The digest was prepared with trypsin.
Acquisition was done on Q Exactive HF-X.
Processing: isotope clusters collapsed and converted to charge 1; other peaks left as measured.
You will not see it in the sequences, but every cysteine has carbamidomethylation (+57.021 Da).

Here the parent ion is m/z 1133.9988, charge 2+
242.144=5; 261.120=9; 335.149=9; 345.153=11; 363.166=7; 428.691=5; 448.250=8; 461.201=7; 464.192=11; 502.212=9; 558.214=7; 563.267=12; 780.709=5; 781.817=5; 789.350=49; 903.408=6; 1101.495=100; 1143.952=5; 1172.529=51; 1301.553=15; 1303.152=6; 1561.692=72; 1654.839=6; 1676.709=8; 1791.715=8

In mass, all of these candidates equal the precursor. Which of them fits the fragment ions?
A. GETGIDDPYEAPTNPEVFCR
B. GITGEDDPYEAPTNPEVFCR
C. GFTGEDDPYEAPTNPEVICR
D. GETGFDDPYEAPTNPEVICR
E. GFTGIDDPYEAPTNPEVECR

The answer is GFTGIDDPYEAPTNPEVECR, option E.

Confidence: near certain
Fragment assignments:
m/z 335.149: y2
m/z 464.192: y3
m/z 563.267: y4
m/z 789.350: y6
m/z 903.408: y7
m/z 1101.495: y9
m/z 1172.529: y10
m/z 1301.553: y11
m/z 1561.692: y13
m/z 1676.709: y14
m/z 1791.715: y15
m/z 363.166: b4
m/z 345.153: b4-H2O
m/z 261.120: internal-PY
m/z 461.201: internal-PYEA